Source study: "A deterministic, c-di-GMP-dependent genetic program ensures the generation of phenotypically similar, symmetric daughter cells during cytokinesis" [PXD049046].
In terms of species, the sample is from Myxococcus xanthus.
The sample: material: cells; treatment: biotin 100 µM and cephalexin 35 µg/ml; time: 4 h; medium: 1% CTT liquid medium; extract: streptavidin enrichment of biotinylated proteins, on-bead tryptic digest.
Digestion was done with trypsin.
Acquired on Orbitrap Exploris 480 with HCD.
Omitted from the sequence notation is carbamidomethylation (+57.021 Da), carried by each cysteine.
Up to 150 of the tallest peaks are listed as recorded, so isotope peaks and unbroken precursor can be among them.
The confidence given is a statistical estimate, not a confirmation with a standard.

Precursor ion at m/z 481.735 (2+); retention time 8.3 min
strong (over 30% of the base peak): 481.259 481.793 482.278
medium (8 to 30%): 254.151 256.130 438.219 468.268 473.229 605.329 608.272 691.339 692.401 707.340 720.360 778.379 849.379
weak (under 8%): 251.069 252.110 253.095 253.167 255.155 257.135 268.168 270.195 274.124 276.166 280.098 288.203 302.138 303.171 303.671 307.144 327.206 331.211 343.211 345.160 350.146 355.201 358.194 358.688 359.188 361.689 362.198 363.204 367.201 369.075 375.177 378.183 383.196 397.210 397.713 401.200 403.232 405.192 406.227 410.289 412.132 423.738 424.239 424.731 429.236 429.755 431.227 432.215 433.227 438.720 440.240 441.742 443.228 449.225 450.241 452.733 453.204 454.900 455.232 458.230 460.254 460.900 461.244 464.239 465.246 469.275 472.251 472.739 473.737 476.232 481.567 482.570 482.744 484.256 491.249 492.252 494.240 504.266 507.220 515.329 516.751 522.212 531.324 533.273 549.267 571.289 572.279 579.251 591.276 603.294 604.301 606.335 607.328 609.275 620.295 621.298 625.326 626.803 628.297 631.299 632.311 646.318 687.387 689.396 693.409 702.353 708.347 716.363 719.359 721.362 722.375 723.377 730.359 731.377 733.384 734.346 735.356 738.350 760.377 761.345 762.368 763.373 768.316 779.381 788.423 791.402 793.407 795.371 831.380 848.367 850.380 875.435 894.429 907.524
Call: SPAVTEACK
Assignment confidence: 0.99
Modified residues: only the fixed ones
Calculated mass: 961.4539 Da
Explained intensity: 20%
Bonds covered: 7 of 8
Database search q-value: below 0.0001
From protein: Fumarate hydratase class I (HNV28_20440, A0A7Y4MSN2)
Residues the ladder does not order: C8-K9
Interpreted peaks: y2 +CK = 307.144; y3 +A = 378.183; y4 +E = 507.220; y5 +T = 608.272; y6 +V = 707.340; y7 +A = 778.379; y8 +P = 875.435; y8^2 = 438.219; b3 +SPA = 256.130; b4 +V = 355.201; y7-H2O = 760.377; y7-NH3 = 761.345; a4 = 327.206; internal PAV = 268.168; internal TEA = 302.138; b3 M+1 = 257.135; y8^2 M+1 = 438.720; y5 M+1 = 609.275; y6 M+1 = 708.347; y7 M+1 = 779.381